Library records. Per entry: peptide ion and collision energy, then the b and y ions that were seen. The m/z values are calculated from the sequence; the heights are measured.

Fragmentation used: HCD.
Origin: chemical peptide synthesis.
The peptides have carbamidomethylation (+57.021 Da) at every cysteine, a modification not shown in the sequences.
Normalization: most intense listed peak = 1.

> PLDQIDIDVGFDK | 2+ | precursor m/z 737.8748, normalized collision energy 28
147.11 (0.514) = y1
211.14 (0.916) = b2
262.14 (0.268) = y2
326.17 (0.524) = b3
454.23 (0.646) = b4
466.23 (0.332) = y4
565.30 (0.429) = y5
567.31 (0.276) = b5
680.33 (0.284) = y6
682.34 (0.256) = b6
793.41 (0.384) = y7
908.44 (0.886) = y8
910.45 (0.325) = b8
1021.52 (0.317) = y9
1149.58 (0.314) = y10
1264.61 (1.000) = y11
1377.69 (0.274) = y12

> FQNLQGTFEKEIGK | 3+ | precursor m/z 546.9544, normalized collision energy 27
147.11 (0.057) = y1
204.13 (0.108) = y2
276.13 (0.332) = b2
287.68 (0.007) = y5^2
317.22 (0.063) = y3
390.18 (0.062) = b3
425.74 (0.022) = y7^2
446.26 (0.032) = y4
476.26 (0.027) = y8^2
503.26 (0.030) = b4
504.77 (0.105) = y9^2
568.80 (0.153) = y10^2
574.36 (0.038) = y5
625.34 (0.174) = y11^2
631.32 (0.017) = b5
661.82 (0.011) = b11^2
682.36 (1.000) = y12^2
688.34 (0.019) = b6
703.40 (0.036) = y6
746.39 (0.170) = y13^2
789.39 (0.009) = b7
850.47 (0.059) = y7
951.51 (0.026) = y8
1008.54 (0.135) = y9
1136.59 (0.049) = y10

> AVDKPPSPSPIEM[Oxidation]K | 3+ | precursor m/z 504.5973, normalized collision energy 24
147.11 (0.009) = y1
171.11 (0.370) = b2
256.15 (0.004) = b5^2
286.14 (0.030) = b3
294.15 (0.054) = y2
304.67 (0.035) = b6^2
317.17 (0.277) = y5^2
348.19 (0.039) = b7^2
360.68 (0.003) = y6^2
396.72 (0.033) = b8^2
409.21 (0.338) = y7^2
414.23 (0.019) = b4
423.19 (0.025) = y3
440.23 (0.046) = b9^2
452.73 (0.002) = y8^2
488.76 (0.002) = b10^2
501.25 (0.007) = y9^2
511.29 (0.025) = b5
536.27 (0.028) = y4
549.78 (0.554) = y10^2
608.34 (0.004) = b6
609.82 (0.001) = b12^2
613.83 (0.104) = y11^2
633.33 (0.428) = y5
671.34 (1.000) = y12^2
695.37 (0.190) = b7
720.36 (0.074) = y6
720.87 (0.079) = y13^2
792.43 (0.001) = b8
817.41 (0.103) = y7
879.46 (0.047) = b9
904.44 (0.009) = y8
1001.50 (0.029) = y9
1098.55 (0.051) = y10

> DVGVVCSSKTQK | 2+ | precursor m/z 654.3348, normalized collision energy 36
147.11 (0.076) = y1
215.10 (0.444) = b2
272.12 (1.000) = b3
275.17 (0.044) = y2
371.19 (0.293) = b4
376.22 (0.159) = y3
419.71 (0.121) = y7^2
469.24 (0.125) = y8^2
470.26 (0.023) = b5
504.31 (0.080) = y4
518.78 (0.019) = y9^2
547.29 (0.099) = y10^2
591.35 (0.120) = y5
596.82 (0.011) = y11^2
630.29 (0.006) = b6
678.38 (0.292) = y6
838.41 (0.628) = y7
937.48 (0.650) = y8
1036.55 (0.050) = y9
1093.57 (0.208) = y10